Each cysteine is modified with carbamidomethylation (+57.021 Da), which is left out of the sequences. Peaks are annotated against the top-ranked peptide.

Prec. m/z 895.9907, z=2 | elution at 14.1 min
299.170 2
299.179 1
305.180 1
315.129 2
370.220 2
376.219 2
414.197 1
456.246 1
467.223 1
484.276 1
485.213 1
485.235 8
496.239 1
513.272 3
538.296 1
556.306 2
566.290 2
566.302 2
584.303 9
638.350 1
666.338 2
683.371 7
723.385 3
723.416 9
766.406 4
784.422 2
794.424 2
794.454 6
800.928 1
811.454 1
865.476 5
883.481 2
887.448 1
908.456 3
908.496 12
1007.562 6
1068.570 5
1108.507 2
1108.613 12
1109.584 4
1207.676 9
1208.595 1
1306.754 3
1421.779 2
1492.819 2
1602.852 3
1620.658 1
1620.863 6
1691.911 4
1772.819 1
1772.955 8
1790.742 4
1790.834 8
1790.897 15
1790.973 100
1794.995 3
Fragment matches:
- y3 +GTK, 305.180
- y4 +A, 376.219
- y5 +H, 513.272
- y7 +PL, 723.416
- y8 +A, 794.454
- y9 +N, 908.496
- y10 +V, 1007.562
- y11 +T, 1108.613
- y12 +V, 1207.676
- y13 +V, 1306.754
- y14 +D, 1421.779
- y15 +A, 1492.819
- y16 +Q, 1620.863
- y17 +A, 1691.911
- b3 +VAQ, 299.170
- b5 +AD, 485.235
- b6 +V, 584.303
- b7 +V, 683.371
- b8 +T, 784.422
- b9 +V, 883.481
- b11 +NA, 1068.570
- y16-H2O, 1602.852
- b5-H2O, 467.223
- b6-H2O, 566.290
- b7-NH3, 666.338
- b8-H2O, 766.406
- b9-H2O, 865.476
- a6, 556.306
- precursor, 1790.973
- internal QAD, 315.129
- internal QADV, 414.197
First choice: VAQADVVTVNAPLHAGTK (confidence 99%)
Modifications: none
Theoretical neutral mass: 1789.9686 Da
Precursor mass error: -1.0 ppm
Matched intensity: 77%
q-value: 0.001
Residues whose order the peaks leave open: P12-L13, G16-K18

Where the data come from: The proteins underwent trypsin digestion. Instrument: autoflex; fragmentation: CID.